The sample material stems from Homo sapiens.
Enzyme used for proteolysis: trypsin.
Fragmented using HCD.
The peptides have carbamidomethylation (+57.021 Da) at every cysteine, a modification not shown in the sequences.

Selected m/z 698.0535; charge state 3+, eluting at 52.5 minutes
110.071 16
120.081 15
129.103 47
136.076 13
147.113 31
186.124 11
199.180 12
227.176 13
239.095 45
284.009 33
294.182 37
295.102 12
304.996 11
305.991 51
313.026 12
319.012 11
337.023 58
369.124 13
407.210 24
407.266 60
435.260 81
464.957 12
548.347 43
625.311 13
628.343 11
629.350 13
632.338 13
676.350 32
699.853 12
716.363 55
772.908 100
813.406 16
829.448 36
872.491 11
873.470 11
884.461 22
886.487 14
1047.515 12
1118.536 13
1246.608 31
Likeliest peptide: (-17.03)-QPLLIIGKGAAYAHAEESIK (very high)
Elemental formula: C96H154N24O28 | Monoisotopic mass: 2091.1364 Da | Matched intensity: 67% | Backbone bonds with an ion: 11 of 19 | Species: Homo sapiens | Observed mass: 2091.139 Da | Residues the ladder does not order: Q1-L4, G7-K8, G9-A10, A15-E17, S18-I19
Fragment assignments: 110.071 is imm H | 129.103 is y1-H2O+ | 136.076 is imm Y | 147.113 is y1+ | 186.124 is internal GK | 199.180 is internal LL-CO | 227.176 is internal LL | 294.182 is a3+ | 407.210 is y7++ | 407.266 is a4+ | 435.260 is b4+ | 548.347 is b5+ | 676.350 is y6+ | 716.363 is y14++ | 772.908 is y15++ | 813.406 is y7+ | 829.448 is y16++ | 873.470 is b17++ | 884.461 is y8+ | 1047.515 is y9+ | 1118.536 is y10+ | 1246.608 is y12+